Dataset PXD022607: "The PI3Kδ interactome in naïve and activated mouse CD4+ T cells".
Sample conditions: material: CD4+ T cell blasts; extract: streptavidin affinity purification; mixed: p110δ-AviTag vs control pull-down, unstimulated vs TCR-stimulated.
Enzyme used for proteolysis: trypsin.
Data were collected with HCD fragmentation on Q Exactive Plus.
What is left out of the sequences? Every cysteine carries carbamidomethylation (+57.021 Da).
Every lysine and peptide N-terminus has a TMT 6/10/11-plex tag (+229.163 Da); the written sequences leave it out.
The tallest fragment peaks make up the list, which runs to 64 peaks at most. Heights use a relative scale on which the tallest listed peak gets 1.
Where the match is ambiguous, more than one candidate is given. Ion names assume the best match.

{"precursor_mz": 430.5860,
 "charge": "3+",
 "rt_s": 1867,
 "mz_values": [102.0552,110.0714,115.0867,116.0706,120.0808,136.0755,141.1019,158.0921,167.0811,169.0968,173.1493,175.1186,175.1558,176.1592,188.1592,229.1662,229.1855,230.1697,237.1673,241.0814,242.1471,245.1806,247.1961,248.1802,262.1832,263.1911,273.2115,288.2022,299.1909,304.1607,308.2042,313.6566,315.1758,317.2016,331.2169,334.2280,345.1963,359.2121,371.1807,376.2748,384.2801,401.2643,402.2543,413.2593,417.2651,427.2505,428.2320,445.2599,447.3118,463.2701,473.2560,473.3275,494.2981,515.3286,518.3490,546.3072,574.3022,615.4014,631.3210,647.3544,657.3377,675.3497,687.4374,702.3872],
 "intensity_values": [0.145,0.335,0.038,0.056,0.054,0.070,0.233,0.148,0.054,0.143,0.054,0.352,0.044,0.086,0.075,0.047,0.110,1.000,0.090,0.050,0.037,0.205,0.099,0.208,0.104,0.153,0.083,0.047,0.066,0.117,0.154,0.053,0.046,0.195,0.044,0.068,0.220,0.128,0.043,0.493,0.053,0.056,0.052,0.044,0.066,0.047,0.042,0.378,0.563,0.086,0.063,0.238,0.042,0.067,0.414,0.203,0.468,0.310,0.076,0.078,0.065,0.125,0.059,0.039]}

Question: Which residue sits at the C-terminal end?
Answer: Lysine [K].

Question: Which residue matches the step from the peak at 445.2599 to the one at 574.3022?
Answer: The gap amounts to 129.0423; the matching residue is glutamate (E) at residue mass 129.0426.

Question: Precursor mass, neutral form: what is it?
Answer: 1288.736 Da, obtained as 3 × (m/z − 1.00728).

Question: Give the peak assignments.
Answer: 376.27 [y1]; 447.31 [y2]; 518.35 [y3]; 615.40 [y4]; 308.20 [y4 2+]; 317.20 [b1]; 445.26 [b2]; 574.30 [b3]; 675.35 [b4]; 427.25 [b2-H2O]; 428.23 [b2-NH3]; 657.34 [b4-H2O]; 417.27 [a2]; 546.31 [a3]; 647.35 [a4]; 102.06 [imm. E]; 230.17 [cleaved tag]

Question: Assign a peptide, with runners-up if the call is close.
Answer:
- SQETPAAK 0.99